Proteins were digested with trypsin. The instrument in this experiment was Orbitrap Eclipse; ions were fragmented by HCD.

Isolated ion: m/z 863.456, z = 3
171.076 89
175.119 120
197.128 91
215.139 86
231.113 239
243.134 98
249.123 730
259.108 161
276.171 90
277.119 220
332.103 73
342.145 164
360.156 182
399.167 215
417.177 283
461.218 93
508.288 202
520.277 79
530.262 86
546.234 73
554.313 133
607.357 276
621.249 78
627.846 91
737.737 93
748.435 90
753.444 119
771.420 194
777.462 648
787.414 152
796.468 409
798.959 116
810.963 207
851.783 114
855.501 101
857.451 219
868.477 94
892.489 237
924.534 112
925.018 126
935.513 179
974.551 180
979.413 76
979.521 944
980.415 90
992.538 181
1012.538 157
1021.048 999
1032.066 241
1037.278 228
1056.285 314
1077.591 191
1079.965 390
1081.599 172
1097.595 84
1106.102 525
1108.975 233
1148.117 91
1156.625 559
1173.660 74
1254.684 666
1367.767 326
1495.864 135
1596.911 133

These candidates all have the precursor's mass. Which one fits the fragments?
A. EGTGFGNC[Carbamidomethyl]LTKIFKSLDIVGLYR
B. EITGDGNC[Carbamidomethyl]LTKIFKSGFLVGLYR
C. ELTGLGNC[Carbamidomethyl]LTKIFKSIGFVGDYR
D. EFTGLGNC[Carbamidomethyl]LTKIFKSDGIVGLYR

Option D, EFTGLGNC[Carbamidomethyl]LTKIFKSDGIVGLYR. b and y ion matches: 3 for A, 5 for B, 2 for C and 22 for D.

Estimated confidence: near certain
Peak identities: y18^2+ at 1021.05 | y9 at 979.52 | a2 at 249.12 | y11 at 1254.68 | y7 at 777.46 | y21^2+ at 1156.63 | y20^2+ at 1106.10 | y12 at 1367.77 | b4-18 at 417.18 | y5 at 607.36 | y8 at 892.49 | b2 at 277.12 | p-18^3+ at 857.45 | y4 at 508.29 | y21^3+ at 771.42 | y19^2+ at 1077.59 | b3-18 at 360.16 | y17^2+ at 992.54 | y16^2+ at 935.51 | b2-18 at 259.11 | y18-17^2+ at 1012.54 | y13 at 1495.86 | y10^2+ at 554.31 | y14 at 1596.91 | y1 at 175.12 | y14^2+ at 798.96 | y15^2+ at 855.50 | y20^3+ at 737.74 | y21-17^2+ at 1148.12 | y11^2+ at 627.85 | int LT-18 at 197.13 | y13^2+ at 748.44 | int FK at 276.17 | int LT at 215.14 | b5-18 at 530.26 | y20-17^2+ at 1097.60 | int GNC[Carbamidomethyl] at 332.10